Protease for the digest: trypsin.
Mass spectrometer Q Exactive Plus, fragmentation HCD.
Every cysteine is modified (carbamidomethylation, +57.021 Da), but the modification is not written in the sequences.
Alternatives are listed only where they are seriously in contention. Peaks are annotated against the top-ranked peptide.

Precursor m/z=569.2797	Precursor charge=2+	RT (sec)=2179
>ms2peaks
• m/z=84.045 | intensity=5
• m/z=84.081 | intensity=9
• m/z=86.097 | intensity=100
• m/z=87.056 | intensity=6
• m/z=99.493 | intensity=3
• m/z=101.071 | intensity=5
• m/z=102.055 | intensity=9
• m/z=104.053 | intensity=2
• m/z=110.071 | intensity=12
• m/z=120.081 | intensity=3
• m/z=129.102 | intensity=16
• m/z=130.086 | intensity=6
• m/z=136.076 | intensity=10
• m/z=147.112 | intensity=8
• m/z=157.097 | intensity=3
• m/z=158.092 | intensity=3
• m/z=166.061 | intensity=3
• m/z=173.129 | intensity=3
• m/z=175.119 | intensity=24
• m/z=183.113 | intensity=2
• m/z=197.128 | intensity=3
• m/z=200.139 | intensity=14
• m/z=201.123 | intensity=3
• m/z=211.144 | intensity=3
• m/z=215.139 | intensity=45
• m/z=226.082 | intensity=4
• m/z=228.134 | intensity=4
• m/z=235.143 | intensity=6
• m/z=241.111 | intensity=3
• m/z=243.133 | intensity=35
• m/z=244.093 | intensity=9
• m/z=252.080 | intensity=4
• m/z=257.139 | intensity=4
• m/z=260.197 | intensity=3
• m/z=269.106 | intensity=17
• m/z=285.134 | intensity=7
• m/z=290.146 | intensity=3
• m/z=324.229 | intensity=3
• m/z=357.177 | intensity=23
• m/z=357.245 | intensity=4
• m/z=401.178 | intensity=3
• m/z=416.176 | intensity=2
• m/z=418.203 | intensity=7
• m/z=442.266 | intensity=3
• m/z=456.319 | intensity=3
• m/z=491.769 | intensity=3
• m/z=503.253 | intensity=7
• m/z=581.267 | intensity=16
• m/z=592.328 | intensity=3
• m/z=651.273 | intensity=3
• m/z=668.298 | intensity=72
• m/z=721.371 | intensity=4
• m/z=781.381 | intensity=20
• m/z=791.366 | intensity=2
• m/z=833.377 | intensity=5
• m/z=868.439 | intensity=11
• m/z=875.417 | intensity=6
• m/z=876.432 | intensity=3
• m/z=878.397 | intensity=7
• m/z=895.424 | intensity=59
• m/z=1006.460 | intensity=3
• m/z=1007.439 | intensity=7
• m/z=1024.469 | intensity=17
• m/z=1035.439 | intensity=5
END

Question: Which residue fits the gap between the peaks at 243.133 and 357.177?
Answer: For a gap of 114.044, the match is asparagine (N), with residue mass 114.043.

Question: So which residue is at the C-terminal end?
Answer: Arginine (R).

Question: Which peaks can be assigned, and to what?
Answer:
- 84.045: imm E-H2O
- 86.097: imm L/I
- 87.056: imm N
- 101.071: imm Q
- 102.055: imm E
- 136.076: imm Y
- 158.092: y1-NH3
- 173.129: IS-CO internal
- 175.119: y1
- 183.113: IS-H2O internal
- 200.139: NI-CO internal
- 201.123: IS internal
- 215.139: a2
- 226.082: EN-H2O internal
- 228.134: NI internal
- 243.133: b2
- 244.093: EN internal
- 290.146: y2
- 357.177: b3
- 401.178: y3-NH3
- 418.203: y3
- 581.267: y4
- 651.273: y5-NH3
- 668.298: y5
- 781.381: y6
- 878.397: y7-NH3
- 895.424: y7
- 1006.460: y8-H2O
- 1007.439: y8-NH3
- 1024.469: y8

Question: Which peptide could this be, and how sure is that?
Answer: {"IENISYQDR": 0.99}
Likely also present: MHFESGSTLK (2+, m/z 568.77): y1 147.112, y2 260.197, b2 269.106, b3 416.176, y6 592.328, y7 721.371, y8 868.439